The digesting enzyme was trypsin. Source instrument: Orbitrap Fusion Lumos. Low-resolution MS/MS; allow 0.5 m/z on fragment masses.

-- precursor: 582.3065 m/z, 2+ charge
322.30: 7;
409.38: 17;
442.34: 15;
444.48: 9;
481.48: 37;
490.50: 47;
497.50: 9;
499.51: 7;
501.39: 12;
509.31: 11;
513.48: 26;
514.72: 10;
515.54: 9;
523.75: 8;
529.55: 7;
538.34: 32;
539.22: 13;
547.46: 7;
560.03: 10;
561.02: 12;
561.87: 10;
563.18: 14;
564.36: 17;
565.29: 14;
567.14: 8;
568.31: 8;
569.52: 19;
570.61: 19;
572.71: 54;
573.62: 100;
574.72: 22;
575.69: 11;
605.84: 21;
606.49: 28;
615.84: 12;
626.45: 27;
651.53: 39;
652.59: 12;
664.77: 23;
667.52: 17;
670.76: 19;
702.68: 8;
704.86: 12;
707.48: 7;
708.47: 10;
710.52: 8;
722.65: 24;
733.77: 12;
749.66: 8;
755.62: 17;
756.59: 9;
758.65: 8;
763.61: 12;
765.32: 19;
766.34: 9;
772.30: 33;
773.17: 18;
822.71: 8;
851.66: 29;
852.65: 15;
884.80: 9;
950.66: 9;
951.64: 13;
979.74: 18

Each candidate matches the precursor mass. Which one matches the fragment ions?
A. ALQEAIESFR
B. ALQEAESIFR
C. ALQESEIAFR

Choice A (ALQEAIESFR).

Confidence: near certain, 99%
Assigned peaks: y(2) = 322.30, y(3) = 409.38, y(4) = 538.34, y(5) = 651.53, y(6) = 722.65, y(7) = 851.66, y(8) = 979.74, y(8)++ = 490.50, b(4) = 442.34, b(5) = 513.48, b(6) = 626.45, b(7) = 755.62, y(8)-H2O++ = 481.48, prec-H2O++ = 573.62, y(4) isotope = 539.22, y(5) isotope = 652.59, b(7) isotope = 756.59, y(7) isotope = 852.65